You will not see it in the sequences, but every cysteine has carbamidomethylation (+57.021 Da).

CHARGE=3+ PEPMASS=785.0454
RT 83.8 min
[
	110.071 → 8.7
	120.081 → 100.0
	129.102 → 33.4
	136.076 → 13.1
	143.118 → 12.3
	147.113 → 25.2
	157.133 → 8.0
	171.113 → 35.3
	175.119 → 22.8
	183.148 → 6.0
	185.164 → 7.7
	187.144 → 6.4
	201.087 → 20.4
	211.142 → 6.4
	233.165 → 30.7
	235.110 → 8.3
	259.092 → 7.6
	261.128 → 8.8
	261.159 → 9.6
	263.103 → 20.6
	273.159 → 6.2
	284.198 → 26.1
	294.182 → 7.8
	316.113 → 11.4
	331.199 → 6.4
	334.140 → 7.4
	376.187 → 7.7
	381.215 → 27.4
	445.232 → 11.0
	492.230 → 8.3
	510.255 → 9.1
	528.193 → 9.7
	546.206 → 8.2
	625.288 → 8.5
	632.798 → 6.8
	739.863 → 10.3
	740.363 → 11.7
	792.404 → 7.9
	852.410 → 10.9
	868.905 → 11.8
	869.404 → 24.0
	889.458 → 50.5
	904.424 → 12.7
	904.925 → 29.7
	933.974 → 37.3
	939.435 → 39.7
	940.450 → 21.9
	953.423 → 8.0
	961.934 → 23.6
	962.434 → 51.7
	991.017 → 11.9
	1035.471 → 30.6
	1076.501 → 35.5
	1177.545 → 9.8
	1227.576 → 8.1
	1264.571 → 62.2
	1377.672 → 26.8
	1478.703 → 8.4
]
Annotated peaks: 110.071 Imm-H | 120.081 Imm-F | 129.102 y1-H2O | 143.118 a2 | 147.113 y1 | 171.113 b2 | 201.087 internal AE | 233.165 internal IF-CO | 235.110 internal SF | 259.092 internal EE | 261.159 internal IF | 263.103 internal FD | 284.198 b3 | 294.182 y2 | 316.113 internal DAE | 334.140 internal FDA | 376.187 internal IFD | 381.215 y3 | 510.255 y4 | 625.288 y5 | 632.798 y11++ | 739.863 y13++ | 740.363 y13++ isotope | 852.410 y7 | 868.905 y15++ | 869.404 y15++ isotope | 904.424 y16++ | 939.435 y8 | 953.423 y17-NH3++ | 961.934 y17++ | 962.434 y17++ isotope | 1035.471 y18++ | 1076.501 y9 | 1177.545 y10 | 1264.571 y11 | 1377.672 y12 | 1478.703 y13
Rank 1: LGIFDAEETISTHSNLDESFK (99%)
PTMs: none; Elemental formula: C103H157N25O38; Theoretical neutral mass: 2352.1121 Da; Precursor error: +0.9 ppm; Cleavages seen: 17 of 20; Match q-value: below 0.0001; From protein: SAC domain-containing protein (LOC101251565, A0A3Q7E6U9); Location: 423-443; Precursor neutral mass: 2352.114 Da; Order taken from the database: L1-G2, N15-L16

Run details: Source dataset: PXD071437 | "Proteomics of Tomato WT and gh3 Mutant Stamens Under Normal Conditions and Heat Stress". Organism: Solanum lycopersicum. Recorded for this sample: strain: Micro-Tom; material: stamens from 10 mm floral buds. Digestion: trypsin. The spectra were recorded on Q Exactive.